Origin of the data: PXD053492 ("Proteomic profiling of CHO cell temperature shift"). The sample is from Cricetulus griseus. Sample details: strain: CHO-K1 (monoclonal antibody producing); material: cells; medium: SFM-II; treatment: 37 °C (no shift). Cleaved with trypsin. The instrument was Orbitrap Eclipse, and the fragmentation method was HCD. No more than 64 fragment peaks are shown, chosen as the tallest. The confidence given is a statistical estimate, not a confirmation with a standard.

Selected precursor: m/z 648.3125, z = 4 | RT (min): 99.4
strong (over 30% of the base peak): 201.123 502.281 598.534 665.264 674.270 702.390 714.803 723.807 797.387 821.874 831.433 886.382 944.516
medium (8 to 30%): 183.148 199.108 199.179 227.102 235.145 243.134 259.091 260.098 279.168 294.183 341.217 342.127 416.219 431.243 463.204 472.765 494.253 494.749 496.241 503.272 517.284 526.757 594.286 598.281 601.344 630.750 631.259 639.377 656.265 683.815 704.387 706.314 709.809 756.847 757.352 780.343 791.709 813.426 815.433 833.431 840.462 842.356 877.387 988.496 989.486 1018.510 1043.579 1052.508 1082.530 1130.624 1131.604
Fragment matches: {"201.123": "b2", "243.134": "y4-NH3++", "294.183": "y2", "342.127": "internal PED", "416.219": "y7++", "431.243": "y3", "472.765": "y8++", "502.281": "y4", "598.281": "y21++++", "598.534": "y21++++ isotope", "601.344": "y5", "702.390": "y6", "797.387": "y21+++", "813.426": "y7-H2O", "831.433": "y7", "944.516": "y8", "1043.579": "y9", "1082.530": "y19++", "1130.624": "y10"}
Likeliest peptide: SLPEDENKETGMESVIETVAHFK (confidence 99%)
Theoretical neutral mass: 2589.2268 Da; Bond coverage: 11 of 22; Observed mass: 2589.221 Da; Order taken from the database: S1-L2, P3-E4, D5-E13, F22-K23